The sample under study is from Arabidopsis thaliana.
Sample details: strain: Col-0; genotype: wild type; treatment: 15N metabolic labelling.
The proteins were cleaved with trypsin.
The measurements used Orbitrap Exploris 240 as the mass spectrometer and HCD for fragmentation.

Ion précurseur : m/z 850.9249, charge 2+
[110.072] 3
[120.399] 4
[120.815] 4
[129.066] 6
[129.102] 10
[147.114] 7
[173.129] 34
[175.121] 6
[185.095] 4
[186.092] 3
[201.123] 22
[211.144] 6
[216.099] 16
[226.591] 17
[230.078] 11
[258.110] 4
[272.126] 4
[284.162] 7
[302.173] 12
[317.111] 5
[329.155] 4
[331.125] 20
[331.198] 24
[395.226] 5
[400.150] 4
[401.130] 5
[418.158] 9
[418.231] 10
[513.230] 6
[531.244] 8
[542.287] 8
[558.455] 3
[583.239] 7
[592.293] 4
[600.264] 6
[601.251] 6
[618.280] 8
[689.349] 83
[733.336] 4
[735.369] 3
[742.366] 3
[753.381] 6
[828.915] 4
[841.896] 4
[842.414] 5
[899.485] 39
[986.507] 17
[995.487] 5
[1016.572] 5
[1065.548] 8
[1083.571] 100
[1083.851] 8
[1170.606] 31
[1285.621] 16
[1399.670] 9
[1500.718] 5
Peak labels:
m/z 129.102: y1-H2O
m/z 147.114: y1
m/z 173.129: a2
m/z 185.095: int SP
m/z 201.123: b2
m/z 211.144: int PL
m/z 216.099: int TN
m/z 230.078: int ND
m/z 272.126: int SPS
m/z 284.162: b3-H2O
m/z 302.173: b3
m/z 317.111: int NDS
m/z 331.125: int TND
m/z 331.198: y3
m/z 418.158: int TNDS
m/z 418.231: y4
m/z 513.230: b5-H2O
m/z 531.244: b5
m/z 542.287: y11^2
m/z 592.293: y6
m/z 600.264: b6-H2O
m/z 601.251: b6-NH3
m/z 618.280: b6
m/z 689.349: y7
m/z 842.414: p-NH3^2
m/z 899.485: y9
m/z 986.507: y10
m/z 995.487: b10-NH3
m/z 1065.548: y11-H2O
m/z 1083.571: y11
m/z 1170.606: y12
m/z 1285.621: y13
m/z 1399.670: y14
m/z 1500.718: y15
Sequence: SLTNDSPSPLPSSSPSK
Chance of being right: 0.99
Other possibilities: nothing close
Mods: none; Chemical formula: C71H117N19O29; Monoisotopic mass: 1699.8265 Da; Precursor error: +5.2 ppm; Explained intensity: 83%; Protein: Probable NAD(P)H dehydrogenase subunit CRR3, chloroplastic (CRR3, Q9ZVE7); Precursor neutral mass: 1699.835 Da; Peptide ends: one end was not made by the enzyme